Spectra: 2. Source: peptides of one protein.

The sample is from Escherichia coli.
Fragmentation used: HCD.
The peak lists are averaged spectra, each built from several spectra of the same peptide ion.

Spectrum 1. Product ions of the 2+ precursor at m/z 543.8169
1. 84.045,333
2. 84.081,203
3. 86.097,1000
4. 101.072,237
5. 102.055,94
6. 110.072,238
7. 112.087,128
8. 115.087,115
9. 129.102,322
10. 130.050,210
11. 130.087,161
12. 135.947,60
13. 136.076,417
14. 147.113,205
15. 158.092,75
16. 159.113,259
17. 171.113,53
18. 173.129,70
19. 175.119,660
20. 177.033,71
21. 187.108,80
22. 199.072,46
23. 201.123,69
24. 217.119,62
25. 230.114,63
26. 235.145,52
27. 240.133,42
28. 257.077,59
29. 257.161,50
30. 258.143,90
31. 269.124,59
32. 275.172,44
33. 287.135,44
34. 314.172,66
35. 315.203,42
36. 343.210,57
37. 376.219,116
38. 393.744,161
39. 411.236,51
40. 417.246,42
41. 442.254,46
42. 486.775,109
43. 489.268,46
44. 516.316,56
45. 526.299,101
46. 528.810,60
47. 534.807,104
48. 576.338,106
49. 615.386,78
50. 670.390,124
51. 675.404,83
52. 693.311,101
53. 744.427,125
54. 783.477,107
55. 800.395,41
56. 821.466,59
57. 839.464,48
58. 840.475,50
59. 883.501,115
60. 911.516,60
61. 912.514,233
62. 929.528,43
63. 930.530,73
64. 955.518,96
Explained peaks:
ion	m/z
y1 +R	175.119
y3 +LE	417.246
y4 +V	516.316
y5 +V	615.386
y6 +E	744.427
b2 +SV	187.108
b3 +R	343.210
b6 +EVV	670.390
b7 +L	783.477
b8 +E	912.514
y1-NH3	158.092
y2-NH3	287.135
y7-NH3	883.501
y7-NH3^2	442.254
a2	159.113
E-H2O immonium	84.045
L/I immonium	86.097
E immonium	102.055
R-NH3 immonium	112.087
Plausible peptides:
1. SVREVVLER (confidence 99%)

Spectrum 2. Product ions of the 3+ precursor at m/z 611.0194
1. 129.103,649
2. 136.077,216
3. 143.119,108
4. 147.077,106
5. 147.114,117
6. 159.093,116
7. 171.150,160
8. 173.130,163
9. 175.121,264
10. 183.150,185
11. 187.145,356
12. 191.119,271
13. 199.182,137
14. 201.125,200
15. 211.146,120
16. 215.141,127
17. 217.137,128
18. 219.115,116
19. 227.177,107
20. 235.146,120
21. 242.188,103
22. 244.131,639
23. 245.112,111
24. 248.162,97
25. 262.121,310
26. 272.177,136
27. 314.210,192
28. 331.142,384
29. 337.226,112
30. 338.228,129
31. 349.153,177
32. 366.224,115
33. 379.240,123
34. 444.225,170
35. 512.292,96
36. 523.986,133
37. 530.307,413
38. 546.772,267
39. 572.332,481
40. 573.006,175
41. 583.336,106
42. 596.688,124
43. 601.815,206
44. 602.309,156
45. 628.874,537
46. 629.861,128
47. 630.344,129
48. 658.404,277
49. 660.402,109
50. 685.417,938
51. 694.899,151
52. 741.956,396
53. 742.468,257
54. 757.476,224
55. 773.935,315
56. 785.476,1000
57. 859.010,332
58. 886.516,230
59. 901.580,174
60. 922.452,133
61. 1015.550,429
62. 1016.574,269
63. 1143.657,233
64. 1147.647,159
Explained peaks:
ion	m/z
y1 +R	175.121
y4 +NIQ	530.307
y5 +K	658.404
y6 +V	757.476
y6^2	379.240
y7 +E	886.516
y9 +KE	1143.657
y9^2	572.332
y10^2 +L	628.874
y11^2 +L	685.417
y12^2 +I	741.956
y13^2 +S	785.476
y13^3	523.986
y14^2 +F	859.010
y14^3	573.006
b2 +(+43.01)-AF	262.121
b3 +S	349.153
y4-H2O	512.292
b3-H2O	331.142
b4-H2O	444.225
internal SI-CO	173.130
internal IL-CO	199.182
internal SI	201.125
internal IL	227.177
internal LK	242.188
internal SIL	314.210
y12^2 iso1	742.468
Plausible peptides:
1. (+43.01)-AFSILLKEEVKNIQR (confidence 99%)

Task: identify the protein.
Aspartate ammonia-lyase (aspA, P0AC38).

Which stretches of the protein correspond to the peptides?
AFSILLKEEVKNIQR (206-220), SVREVVLER (437-445).

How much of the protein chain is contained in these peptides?
A total of 24 of 478 residues (5%).